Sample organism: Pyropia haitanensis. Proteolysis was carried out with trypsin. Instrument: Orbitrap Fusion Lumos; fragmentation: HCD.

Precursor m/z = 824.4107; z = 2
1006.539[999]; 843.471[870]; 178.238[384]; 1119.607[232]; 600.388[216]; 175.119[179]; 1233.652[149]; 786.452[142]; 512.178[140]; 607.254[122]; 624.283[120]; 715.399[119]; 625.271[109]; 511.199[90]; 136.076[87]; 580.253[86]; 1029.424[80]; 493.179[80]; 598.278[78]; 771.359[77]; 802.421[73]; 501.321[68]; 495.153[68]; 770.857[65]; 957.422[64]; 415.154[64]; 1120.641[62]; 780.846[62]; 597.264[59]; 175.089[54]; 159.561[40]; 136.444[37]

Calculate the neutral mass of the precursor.
1646.807 Da. Working: subtract the proton mass 1.00728 from the m/z, then multiply by 2.

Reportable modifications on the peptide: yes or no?
No reportable modification.

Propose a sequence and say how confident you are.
{"EGGGNNLYGADVAAALR": "very high, 99%"}

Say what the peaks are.
Imm-Y (136.076) | y(1)+ (175.119) | b(5)+ (415.154) | y(5)+ (501.321) | b(6)-H2O+ (511.199) | b(6)-NH3+ (512.178) | y(6)+ (600.388) | b(7)-H2O+ (624.283) | y(7)+ (715.399) | y(8)+ (786.452) | y(9)+ (843.471) | y(10)+ (1006.539) | y(11)+ (1119.607) | y(12)+ (1233.652)

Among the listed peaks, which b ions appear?
b5.

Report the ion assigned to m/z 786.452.
The signal at m/z 786.452 corresponds to y(8)+, namely the last 8 residues (ADVAAALR), charge 1+.

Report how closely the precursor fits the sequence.
Computed m/z 824.4079, giving +3.4 ppm error.

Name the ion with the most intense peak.
m/z 1006.539 corresponds to y(10)+, i.e. the last 10 residues (YGADVAAALR), charge 1+.